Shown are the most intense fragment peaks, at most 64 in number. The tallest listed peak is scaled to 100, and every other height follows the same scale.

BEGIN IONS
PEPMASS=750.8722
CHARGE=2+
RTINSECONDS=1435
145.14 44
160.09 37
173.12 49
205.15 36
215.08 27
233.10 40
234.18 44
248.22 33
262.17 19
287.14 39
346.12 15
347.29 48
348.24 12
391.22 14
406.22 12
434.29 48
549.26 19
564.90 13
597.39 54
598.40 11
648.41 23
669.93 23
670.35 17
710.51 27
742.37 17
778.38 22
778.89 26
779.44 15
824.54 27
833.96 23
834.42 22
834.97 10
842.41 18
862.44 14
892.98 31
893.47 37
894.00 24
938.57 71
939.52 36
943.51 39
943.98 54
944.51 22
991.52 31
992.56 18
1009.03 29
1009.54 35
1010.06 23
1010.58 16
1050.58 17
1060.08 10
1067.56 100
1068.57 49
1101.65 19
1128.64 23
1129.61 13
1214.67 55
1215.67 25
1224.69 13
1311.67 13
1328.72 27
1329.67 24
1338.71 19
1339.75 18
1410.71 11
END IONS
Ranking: {"TANFENNIYSVTK": "99%"}
Modified residues: none; Calculated mass: 1499.7256 Da; Precursor error: +2.8 ppm; Explained intensity: 45%; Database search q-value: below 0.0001; Taxon: Nitrosopumilus maritimus; Measured neutral mass: 1499.730 Da
Fragment annotation: {"y2": 248.22, "y3": 347.29, "y5": 597.39, "y6": 710.51, "y7": 824.54, "y8": 938.57, "y9": 1067.56, "y10": 1214.67, "y11": 1328.72, "b2": 173.12, "b3": 287.14, "y11-NH3": 1311.67, "a2": 145.14, "a4": 406.22, "y4 or b4": 434.29, "y9-NH3 or b9-NH3": 1050.58, "y5 M+1": 598.40, "y8 M+1": 939.52, "y9 M+1": 1068.57, "y10 M+1": 1215.67, "y11 M+1": 1329.67}

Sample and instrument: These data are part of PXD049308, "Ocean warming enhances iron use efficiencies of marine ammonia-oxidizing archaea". The analysed material came from Nitrosopumilus maritimus SCM1. The study asks how growth temperature and iron availability interact to shape iron requirements and iron use efficiency in the marine ammonia-oxidizing archaeon Nitrosopumilus maritimus SCM1. Cultures were grown at 23, 27 and 32 °C under low-iron (250 nM) and high-iron (1.25 µM) conditions, and whole-cell proteomes were compared. Experimental condition: strain: SCM1; material: whole cells; medium: trace metal clean medium with 1 mM ammonia. For digestion, trypsin was used. Spectrometer: Orbitrap Fusion. Fragments were measured at unit resolution, so match them within 0.5 m/z.